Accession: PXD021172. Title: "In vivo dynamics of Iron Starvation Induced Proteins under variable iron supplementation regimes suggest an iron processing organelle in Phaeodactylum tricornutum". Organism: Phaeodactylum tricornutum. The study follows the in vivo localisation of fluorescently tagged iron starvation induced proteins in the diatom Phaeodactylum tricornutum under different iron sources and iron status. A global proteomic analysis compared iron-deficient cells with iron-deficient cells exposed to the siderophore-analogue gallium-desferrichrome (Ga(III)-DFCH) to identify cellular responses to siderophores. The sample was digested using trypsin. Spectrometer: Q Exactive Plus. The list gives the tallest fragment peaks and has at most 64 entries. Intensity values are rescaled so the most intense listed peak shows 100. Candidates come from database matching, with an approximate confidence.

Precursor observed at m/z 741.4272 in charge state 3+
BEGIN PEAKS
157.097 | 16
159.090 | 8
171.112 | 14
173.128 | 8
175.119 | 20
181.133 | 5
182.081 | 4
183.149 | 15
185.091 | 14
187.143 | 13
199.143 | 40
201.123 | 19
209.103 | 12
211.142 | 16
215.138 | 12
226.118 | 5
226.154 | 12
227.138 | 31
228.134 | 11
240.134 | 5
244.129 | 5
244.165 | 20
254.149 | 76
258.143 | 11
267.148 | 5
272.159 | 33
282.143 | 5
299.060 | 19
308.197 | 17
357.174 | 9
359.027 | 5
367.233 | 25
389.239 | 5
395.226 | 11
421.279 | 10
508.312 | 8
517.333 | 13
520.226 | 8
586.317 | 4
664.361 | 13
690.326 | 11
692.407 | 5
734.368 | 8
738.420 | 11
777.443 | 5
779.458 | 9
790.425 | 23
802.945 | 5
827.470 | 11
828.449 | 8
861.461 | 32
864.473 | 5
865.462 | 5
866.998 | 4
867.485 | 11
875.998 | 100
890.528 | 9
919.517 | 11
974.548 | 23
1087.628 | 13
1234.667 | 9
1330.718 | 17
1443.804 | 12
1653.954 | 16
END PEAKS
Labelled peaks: {"y16²⁺": 875.998, "b2-H2O": 254.149, "b2": 272.159, "y8": 861.461, "b3-H2O": 367.233, "y7": 790.425, "y9": 974.548, "a2": 244.165, "IS internal": 201.123, "y12": 1330.718, "PPL internal": 308.197, "PL internal": 211.142, "y15": 1653.954, "SP-CO internal": 157.097, "PL-CO internal": 183.149, "b1": 171.112, "SP internal": 185.091, "TI-CO internal": 187.143, "y4": 517.333, "y10": 1087.628, "PPLLNE internal": 664.361, "y13": 1443.804, "TI internal": 215.138, "LN internal": 228.134, "y2-H2O": 258.143, "ISPP internal": 395.226, "y17²⁺": 919.517, "y16-NH3²⁺": 867.485, "y15²⁺": 827.470, "PPLL internal": 421.279, "LNE internal": 357.174, "b7": 779.458, "IS-CO internal": 173.128, "DK internal": 244.129, "SPP internal": 282.143, "y3": 389.239, "y16-H2O²⁺": 866.998}
Proposed sequence: [Carbamidomethyl]-LTISPPLLNELIASADKLEK
Certainty: strong, 85%
Other candidates: something else, very weak, 15%
Modified residues: carbamidomethylation on the N-terminus | Calculated monoisotopic mass: 2221.2569 Da | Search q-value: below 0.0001 | Protein match: Transaldolase (PTTT1_LOCUS7228, A0A8J9X1Q8) | Species: Phaeodactylum tricornutum